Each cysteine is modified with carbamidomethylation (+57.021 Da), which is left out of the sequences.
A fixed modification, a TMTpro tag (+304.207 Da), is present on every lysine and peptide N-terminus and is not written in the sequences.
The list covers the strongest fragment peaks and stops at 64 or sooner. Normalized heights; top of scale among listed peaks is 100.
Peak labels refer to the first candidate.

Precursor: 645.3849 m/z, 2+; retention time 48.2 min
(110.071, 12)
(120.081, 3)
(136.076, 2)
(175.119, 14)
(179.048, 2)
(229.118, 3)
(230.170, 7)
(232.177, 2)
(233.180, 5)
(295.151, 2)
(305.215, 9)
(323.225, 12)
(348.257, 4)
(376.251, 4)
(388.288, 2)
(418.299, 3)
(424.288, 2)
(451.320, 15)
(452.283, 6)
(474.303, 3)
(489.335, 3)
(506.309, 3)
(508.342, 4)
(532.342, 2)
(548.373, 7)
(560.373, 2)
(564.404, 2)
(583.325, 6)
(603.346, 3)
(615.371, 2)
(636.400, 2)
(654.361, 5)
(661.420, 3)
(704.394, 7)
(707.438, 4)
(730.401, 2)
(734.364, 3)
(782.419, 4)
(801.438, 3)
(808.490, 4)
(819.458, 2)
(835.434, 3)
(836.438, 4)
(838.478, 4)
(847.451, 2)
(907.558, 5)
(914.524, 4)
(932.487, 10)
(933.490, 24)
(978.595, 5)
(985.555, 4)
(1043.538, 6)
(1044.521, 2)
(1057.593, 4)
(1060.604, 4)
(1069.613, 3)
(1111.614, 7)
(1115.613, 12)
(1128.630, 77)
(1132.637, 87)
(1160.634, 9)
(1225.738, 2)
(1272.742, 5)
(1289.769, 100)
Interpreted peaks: y1 +R 175.119 | y6 730.401 | y7 +A 801.438 | y8 +L 914.524 | b1 +A 376.251 | b2 +L 489.335 | b3 +A 560.373 | b4 +T 661.420 | b5 +F 808.490 | b6 +V 907.558 | b7 +A 978.595 | y2-NH3 295.151 | a1 348.257 | p 1289.769 | imm. H 110.071 | imm. F 120.081 | tag ion 305.215
Suggested sequence: ALATFVAHR (prob. 90%)
Mods: only the fixed ones
Molecular formula: C53[13C]7H97N15[15N]2O14
Monoisotopic mass: 1288.7576 Da
Precursor error: -1.9 ppm
Explained intensity: 31%
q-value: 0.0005
Neutral mass: 1288.755 Da
Residues the ladder does not order: none

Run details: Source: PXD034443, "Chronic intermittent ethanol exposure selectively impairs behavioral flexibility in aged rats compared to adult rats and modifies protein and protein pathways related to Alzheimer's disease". This sample is of Rattus norvegicus origin. The peptides result from digestion with trypsin. MS used: Q Exactive HF.